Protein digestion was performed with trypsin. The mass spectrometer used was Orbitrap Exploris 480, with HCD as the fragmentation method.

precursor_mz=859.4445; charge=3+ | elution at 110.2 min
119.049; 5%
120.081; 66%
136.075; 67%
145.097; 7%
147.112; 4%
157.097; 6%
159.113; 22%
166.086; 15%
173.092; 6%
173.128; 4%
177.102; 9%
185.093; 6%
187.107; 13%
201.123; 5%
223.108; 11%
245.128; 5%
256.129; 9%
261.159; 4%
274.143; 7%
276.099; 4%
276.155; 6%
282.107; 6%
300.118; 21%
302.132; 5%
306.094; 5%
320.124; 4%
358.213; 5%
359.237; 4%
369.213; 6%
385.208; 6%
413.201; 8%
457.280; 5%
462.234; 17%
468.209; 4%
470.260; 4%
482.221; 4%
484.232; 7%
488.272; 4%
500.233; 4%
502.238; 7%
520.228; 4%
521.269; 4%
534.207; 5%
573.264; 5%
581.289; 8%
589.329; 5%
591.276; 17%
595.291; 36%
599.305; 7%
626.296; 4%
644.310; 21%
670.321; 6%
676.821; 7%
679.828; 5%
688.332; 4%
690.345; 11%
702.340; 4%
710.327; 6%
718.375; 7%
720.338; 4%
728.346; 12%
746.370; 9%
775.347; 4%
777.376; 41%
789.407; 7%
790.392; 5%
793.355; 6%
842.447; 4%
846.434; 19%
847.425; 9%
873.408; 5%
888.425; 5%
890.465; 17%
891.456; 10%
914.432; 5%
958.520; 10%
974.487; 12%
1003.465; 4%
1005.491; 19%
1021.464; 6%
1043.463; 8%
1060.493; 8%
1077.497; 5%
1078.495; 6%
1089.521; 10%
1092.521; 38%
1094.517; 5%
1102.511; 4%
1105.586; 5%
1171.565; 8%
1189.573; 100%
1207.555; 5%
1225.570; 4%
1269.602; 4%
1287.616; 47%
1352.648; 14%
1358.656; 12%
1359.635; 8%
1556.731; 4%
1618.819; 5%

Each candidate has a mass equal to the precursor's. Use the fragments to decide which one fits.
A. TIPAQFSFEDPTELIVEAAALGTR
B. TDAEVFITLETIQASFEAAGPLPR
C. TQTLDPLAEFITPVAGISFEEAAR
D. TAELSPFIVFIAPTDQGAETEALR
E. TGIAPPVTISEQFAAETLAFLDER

D = TAELSPFIVFIAPTDQGAETEALR.

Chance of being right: 99%
Annotated peaks: 120.081 -> imm. F | 145.097 -> a(2) | 173.092 -> b(2) | 274.143 -> a(3) | 302.132 -> b(3) | 358.213 -> PFI internal | 359.237 -> y(3) | 457.280 -> PFIV internal | 484.232 -> b(5)-H2O | 581.289 -> b(6)-H2O | 589.329 -> y(5) | 599.305 -> b(6) | 644.310 -> y(12)^2 | 679.828 -> y(13)^2 | 718.375 -> y(6) | 746.370 -> b(7) | 789.407 -> y(7) | 846.434 -> y(8) | 958.520 -> b(9) | 974.487 -> y(9) | 1089.521 -> y(10) | 1105.586 -> b(10) | 1269.602 -> y(12)-H2O | 1287.616 -> y(12) | 1358.656 -> y(13) | 1618.819 -> y(15)